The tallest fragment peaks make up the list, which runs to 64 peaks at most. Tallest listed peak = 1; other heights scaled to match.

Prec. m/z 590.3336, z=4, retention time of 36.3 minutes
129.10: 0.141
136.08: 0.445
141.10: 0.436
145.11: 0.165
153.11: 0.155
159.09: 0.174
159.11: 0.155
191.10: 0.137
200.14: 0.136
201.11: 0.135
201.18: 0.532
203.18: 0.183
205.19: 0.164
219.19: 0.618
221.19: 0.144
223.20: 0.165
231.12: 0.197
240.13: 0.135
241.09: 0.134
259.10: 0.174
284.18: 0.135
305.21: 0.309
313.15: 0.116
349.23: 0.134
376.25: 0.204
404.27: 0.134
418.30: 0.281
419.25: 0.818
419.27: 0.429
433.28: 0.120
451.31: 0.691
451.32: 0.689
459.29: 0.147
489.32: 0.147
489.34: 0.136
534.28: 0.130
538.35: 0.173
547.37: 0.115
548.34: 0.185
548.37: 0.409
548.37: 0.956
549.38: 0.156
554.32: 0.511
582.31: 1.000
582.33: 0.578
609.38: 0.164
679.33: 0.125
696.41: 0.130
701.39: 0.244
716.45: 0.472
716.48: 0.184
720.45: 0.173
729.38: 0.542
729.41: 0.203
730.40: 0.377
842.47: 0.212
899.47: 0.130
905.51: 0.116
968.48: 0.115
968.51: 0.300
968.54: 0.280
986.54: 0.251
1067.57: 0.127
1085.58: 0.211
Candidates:
1. [+304.2054]-NYFIGSVLSGGGSVPAPK[+304.2054]	good, 90%
Mods: an iTRAQ 8-plex tag on the N-terminus and an iTRAQ 8-plex tag on K18
Chemical formula: C94[13C]14H172N26[15N]2O30
Explained intensity: 39%
Bonds covered: 10 of 17
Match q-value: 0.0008
Observed mass: 2357.305 Da
Residues whose order the peaks leave open: L8-V14, P15-A16
What each peak is: 582.31 b2; 548.37 y2; 419.25 b1; 451.32 y1; 729.38 b3; 554.32 a2; 716.45 y4; 136.08 imm(Y); 968.51 b6-18; 986.54 b6; 701.39 a3; 842.47 b4; 1085.58 b7; 899.47 b5; 1067.57 b7-18

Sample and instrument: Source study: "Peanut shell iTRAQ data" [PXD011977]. Species: Arachis hypogaea. Recorded for this sample: run type: fraction series; material: shell; extract: high-pH reversed-phase peptide fraction; itraq channels: mixed treatment conditions. Peptides were produced with trypsin as the protease. The experiment used TripleTOF 5600 as its mass spectrometer.